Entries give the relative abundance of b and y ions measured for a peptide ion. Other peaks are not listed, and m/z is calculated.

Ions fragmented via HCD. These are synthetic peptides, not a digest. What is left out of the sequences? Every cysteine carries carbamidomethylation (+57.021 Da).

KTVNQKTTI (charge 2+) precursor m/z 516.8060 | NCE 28
• (132.102, 21) y1
• (233.150, 100) y2
• (329.218, 32) b3
• (334.197, 24) y3
• (400.735, 45) b7++
• (451.259, 73) b8++
• (462.292, 19) y4
• (571.320, 31) b5
• (699.415, 99) b6
• (704.394, 40) y6
• (800.462, 48) b7
• (803.462, 49) y7
• (904.510, 53) y8

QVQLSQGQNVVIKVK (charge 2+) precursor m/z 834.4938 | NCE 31
• (147.113, 25) y1
• (228.134, 46) b2
• (246.181, 32) y2
• (356.193, 70) b3
• (374.276, 67) y3
• (469.277, 16) b4
• (487.360, 42) y4
• (556.309, 4) b5
• (586.429, 35) y5
• (600.359, 18) y11++
• (656.901, 16) y12++
• (685.497, 5) y6
• (720.930, 42) y13++
• (770.464, 7) y14++
• (799.540, 7) y7
• (927.599, 12) y8
• (984.620, 65) y9
• (1112.679, 32) y10
• (1181.627, 5) b11
• (1199.711, 100) y11
• (1312.795, 40) y12
• (1440.853, 28) y13

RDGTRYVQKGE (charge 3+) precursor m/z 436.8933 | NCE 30
• (148.060, 31) y1
• (205.082, 34) y2
• (272.135, 11) b2
• (293.656, 17) b5++
• (333.177, 11) y3
• (375.188, 11) b6++
• (424.722, 37) b7++
• (430.204, 6) b4
• (461.235, 3) y4
• (488.752, 83) b8++
• (519.272, 6) y9++
• (552.799, 100) b9++
• (576.786, 3) y10++
• (581.310, 23) b10++

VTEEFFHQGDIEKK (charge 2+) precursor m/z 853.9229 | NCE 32
• (147.113, 62) y1
• (201.123, 45) b2
• (275.208, 100) y2
• (330.166, 16) b3
• (404.250, 25) y3
• (459.209, 41) b4
• (477.754, 21) y8++
• (517.334, 39) y4
• (606.277, 25) b5
• (624.822, 14) y10++
• (632.361, 5) y5
• (689.383, 63) y6
• (753.345, 11) b6
• (753.865, 30) y12++
• (780.870, 5) b13++
• (804.389, 48) y13++
• (817.441, 49) y7
• (890.404, 26) b7
• (954.500, 87) y8
• (1018.463, 28) b8
• (1075.484, 11) b9
• (1101.569, 66) y9
• (1190.511, 46) b10
• (1248.637, 35) y10
• (1303.595, 18) b11
• (1377.680, 17) y11
• (1432.638, 42) b12
• (1506.722, 15) y12

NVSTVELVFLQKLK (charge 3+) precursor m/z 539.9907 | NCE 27
• (147.113, 3) y1
• (214.119, 12) b2
• (388.292, 2) y3
• (388.755, 2) y6++
• (494.831, 2) y8++
• (516.350, 3) y4
• (559.353, 5) y9++
• (608.887, 6) y10++
• (629.434, 4) y5
• (659.411, 9) y11++
• (702.927, 100) y12++
• (752.461, 3) y13++
• (776.503, 11) y6
• (875.571, 6) y7
• (988.655, 3) y8
• (1117.698, 4) y9

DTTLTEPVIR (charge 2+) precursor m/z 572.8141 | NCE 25
• (175.119, 3) y1
• (217.082, 8) b2
• (288.203, 1) y2
• (318.130, 13) b3
• (357.711, 1) y6++
• (414.253, 2) y7++
• (431.214, 6) b4
• (464.777, 7) y8++
• (484.324, 33) y4
• (532.261, 5) b5
• (613.367, 27) y5
• (661.304, 2) b6
• (714.414, 100) y6
• (827.499, 29) y7
• (928.546, 20) y8

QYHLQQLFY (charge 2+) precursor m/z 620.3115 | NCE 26
• (182.081, 32) y1
• (329.150, 59) y2
• (335.669, 2) b5++
• (399.698, 36) b6++
• (429.188, 4) b3
• (456.240, 35) b7++
• (529.775, 10) b8++
• (542.272, 6) b4
• (570.292, 2) y4
• (670.331, 13) b5
• (698.351, 1) y5
• (798.389, 51) b6
• (911.473, 100) b7
• (1058.542, 26) b8

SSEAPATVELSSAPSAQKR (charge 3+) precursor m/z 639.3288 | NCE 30
• (175.071, 19) b2
• (175.119, 3) y1
• (304.114, 20) b3
• (343.701, 7) y6++
• (375.151, 11) b4
• (466.251, 2) y9++
• (522.793, 2) y10++
• (587.315, 5) y11++
• (589.342, 2) y5
• (636.849, 5) y12++
• (686.394, 31) y6
• (687.373, 18) y13++
• (722.891, 9) y14++
• (757.432, 9) y7
• (771.418, 100) y15++
• (806.936, 25) y16++
• (844.464, 12) y8
• (871.458, 12) y17++
• (914.974, 2) y18++
• (931.496, 21) y9
• (1044.580, 11) y10
• (1173.622, 9) y11
• (1272.691, 3) y12
• (1373.738, 1) y13

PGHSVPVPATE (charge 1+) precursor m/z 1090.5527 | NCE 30
• (292.140, 26) b3
• (379.172, 41) b4
• (417.198, 100) y4
• (478.241, 64) b5
• (575.294, 15) b6
• (613.319, 56) y6
• (674.362, 37) b7
• (936.479, 13) y9

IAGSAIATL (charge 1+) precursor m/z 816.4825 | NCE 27
• (185.128, 6) b2
• (233.150, 10) y2
• (242.150, 3) b3
• (304.187, 5) y3
• (329.182, 13) b4
• (400.219, 100) b5
• (513.303, 32) b6
• (584.340, 22) b7
• (685.388, 8) b8
• (703.398, 4) y8

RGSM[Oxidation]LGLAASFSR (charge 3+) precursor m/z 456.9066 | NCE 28
• (175.119, 7) y1
• (224.602, 10) b4++
• (248.629, 3) y4++
• (262.151, 7) y2
• (281.144, 16) b5++
• (284.148, 2) y5++
• (301.162, 3) b3
• (309.655, 49) b6++
• (319.666, 2) y6++
• (366.197, 12) b7++
• (376.208, 1) y7++
• (401.716, 10) b8++
• (409.219, 22) y3
• (437.234, 1) b9++
• (448.197, 51) b4
• (496.251, 77) y4
• (534.779, 1) y10++
• (561.281, 7) b5
• (567.289, 96) y5
• (618.303, 100) b6
• (638.326, 99) y6
• (731.387, 56) b7
• (751.410, 21) y7
• (802.424, 19) b8
• (808.431, 11) y8
• (873.461, 3) b9

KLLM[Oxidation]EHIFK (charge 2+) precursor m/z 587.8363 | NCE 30
• (147.113, 52) y1
• (242.186, 17) b2
• (294.181, 100) y2
• (355.270, 9) b3
• (384.707, 28) b6++
• (407.265, 11) y3
• (441.249, 26) b7++
• (467.247, 9) y7++
• (514.784, 17) b8++
• (523.789, 18) y8++
• (544.324, 20) y4
• (631.348, 8) b5
• (673.367, 11) y5
• (768.407, 51) b6
• (820.402, 22) y6
• (881.491, 40) b7
• (933.486, 57) y7
• (1028.560, 25) b8
• (1046.570, 43) y8

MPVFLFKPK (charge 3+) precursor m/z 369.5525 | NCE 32
• (147.113, 12) y1
• (229.101, 2) b2
• (244.166, 100) y2
• (260.168, 2) y4++
• (316.710, 1) y5++
• (328.169, 13) b3
• (372.261, 29) y3
• (390.244, 4) y6++
• (439.779, 2) y7++
• (475.237, 5) b4
• (488.305, 4) y8++
• (519.329, 30) y4
• (632.413, 22) y5
• (779.481, 48) y6
• (878.550, 11) y7